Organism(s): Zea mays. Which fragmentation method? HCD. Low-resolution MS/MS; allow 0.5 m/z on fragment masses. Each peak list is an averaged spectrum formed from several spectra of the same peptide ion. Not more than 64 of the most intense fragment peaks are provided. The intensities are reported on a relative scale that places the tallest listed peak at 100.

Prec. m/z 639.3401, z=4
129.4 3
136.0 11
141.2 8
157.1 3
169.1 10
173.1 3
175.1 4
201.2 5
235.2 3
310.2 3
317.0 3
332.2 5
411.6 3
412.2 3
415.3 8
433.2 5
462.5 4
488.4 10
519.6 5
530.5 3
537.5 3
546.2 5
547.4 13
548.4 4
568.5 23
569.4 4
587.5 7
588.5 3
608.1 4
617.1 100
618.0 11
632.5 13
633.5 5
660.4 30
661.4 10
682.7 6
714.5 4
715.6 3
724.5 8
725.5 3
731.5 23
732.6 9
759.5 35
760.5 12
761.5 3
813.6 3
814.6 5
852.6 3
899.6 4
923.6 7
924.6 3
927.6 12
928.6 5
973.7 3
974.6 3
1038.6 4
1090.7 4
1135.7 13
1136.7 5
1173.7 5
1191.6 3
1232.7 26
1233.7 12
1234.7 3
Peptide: RFGWIVPAYTMPPDAQHVTVLR - 99%
Modified residues: none | Chemical formula: C119H180N32O29S
Annotation:
- y1, 175.1
- y4, 488.4
- y5, 587.5
- y6, 724.5
- y7, 852.6
- y8, 923.6
- y8++, 462.5
- y9, 1038.6
- y10, 1135.7
- y10++, 568.5
- y11, 1232.7
- y11++, 617.1
- y12++, 682.7
- y14++, 814.6
- b4, 547.4
- b5, 660.4
- b6, 759.5
- b8, 927.6
- b9, 1090.7
- b10, 1191.6
- b10-H2O, 1173.7
- a6, 731.5
- a8, 899.6
- a5 or y17+++, 632.5
- imm. Y, 136.0
- b4 isotope, 548.4
- y5 isotope, 588.5
- b5 isotope, 661.4
- y6 isotope, 725.5
- b6 isotope, 760.5
- y8 isotope, 924.6
- b8 isotope, 928.6
- y10 isotope, 1136.7
- y11 isotope, 1233.7